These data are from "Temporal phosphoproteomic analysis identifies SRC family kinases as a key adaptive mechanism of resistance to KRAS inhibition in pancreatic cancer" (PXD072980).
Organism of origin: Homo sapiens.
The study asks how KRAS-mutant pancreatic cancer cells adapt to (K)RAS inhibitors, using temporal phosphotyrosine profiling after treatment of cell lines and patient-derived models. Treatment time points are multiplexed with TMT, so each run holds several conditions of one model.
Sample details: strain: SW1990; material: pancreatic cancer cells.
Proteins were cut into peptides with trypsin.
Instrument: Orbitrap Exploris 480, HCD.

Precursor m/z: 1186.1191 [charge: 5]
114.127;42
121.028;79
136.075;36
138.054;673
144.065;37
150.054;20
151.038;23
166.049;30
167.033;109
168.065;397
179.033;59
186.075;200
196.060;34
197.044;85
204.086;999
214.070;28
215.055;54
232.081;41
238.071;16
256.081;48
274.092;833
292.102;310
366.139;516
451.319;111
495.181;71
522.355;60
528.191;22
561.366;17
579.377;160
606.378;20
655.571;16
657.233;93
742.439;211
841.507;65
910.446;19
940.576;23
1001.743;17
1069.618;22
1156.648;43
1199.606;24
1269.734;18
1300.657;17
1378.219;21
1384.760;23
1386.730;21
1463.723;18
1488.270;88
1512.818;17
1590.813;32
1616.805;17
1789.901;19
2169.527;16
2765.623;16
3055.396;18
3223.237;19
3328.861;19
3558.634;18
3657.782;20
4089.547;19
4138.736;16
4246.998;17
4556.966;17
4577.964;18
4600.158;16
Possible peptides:
1) (tmtpro)-SITFN(HexNAc5Hex6NeuAc4)ETYQDISEVVYGAK(tmtpro) picked at isotope +2 [90%]
Chemical formula: C233[13C]14H389N33[15N]4O127 | Cleavages seen: 12 of 18 | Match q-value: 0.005 | Source protein: Antithrombin-III (SERPINC1, P41361) | Protein positions: 184-202 | Stretches of unproven order: S1-T3, F4-Y8
Fragment annotation:
imm(Y) 136.075
ox HexNAc fragment 138.054
ox HexNAc fragment 144.065
ox HexNAc-2H2O 168.065
ox HexNAc-H2O 186.075
ox HexNAc 204.086
ox NeuAc-H2O 274.092
ox NeuAc 292.102
ox HexHexNAc 366.139
y1 451.319
y2 522.355
ox Hex2HexNAc 528.191
y3-H2O 561.366
y3 579.377
b3 606.378
ox HexHexNAcNeuAc 657.233
y4 742.439
y5 841.507
y6 940.576
y7 1069.618
y8 1156.648
y9 1269.734
y10 1384.760
Y0++ 1386.730
Y1++ 1488.270
y11 1512.818
b11 1616.805